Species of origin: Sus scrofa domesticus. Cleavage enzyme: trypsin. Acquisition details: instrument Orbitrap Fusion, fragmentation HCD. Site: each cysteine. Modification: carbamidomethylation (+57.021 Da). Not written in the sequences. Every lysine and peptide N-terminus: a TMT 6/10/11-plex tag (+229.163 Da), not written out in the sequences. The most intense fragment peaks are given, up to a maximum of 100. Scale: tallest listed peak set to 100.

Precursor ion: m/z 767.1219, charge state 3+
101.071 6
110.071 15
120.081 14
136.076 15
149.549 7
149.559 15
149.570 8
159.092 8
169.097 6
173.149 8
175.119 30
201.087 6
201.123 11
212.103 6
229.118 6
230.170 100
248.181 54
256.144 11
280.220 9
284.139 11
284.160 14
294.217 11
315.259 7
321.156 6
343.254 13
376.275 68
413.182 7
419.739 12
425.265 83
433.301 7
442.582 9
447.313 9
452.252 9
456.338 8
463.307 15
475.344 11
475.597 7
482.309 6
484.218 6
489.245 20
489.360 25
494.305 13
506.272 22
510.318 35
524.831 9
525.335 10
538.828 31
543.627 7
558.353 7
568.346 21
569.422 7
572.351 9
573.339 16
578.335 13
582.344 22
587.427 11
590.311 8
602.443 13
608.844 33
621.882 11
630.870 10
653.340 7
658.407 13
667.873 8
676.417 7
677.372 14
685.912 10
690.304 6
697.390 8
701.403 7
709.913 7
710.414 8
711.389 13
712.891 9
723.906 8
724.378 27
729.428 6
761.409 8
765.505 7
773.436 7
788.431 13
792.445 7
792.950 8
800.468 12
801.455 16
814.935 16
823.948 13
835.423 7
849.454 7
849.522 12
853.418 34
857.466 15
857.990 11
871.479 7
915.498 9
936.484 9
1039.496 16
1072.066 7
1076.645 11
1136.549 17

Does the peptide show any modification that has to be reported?
Yes, record deamidation on N5.

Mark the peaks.
y1 +K 376.275; y2 +L 489.360; y3 +I 602.443; y4 +Y 765.505; b1 +K 587.427; b1(2+) 294.217; b5(2+) 510.318; b8(2+) +EEG 667.873; b9(2+) +S 711.389; b11(2+) +LY 849.454; imm. F 120.081; imm. Y 136.076; whole tag 230.170

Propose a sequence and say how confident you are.
KLGFN[+0.9840]EEGSLYILK - fairly high

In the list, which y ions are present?
y1, y2, y3 and y4.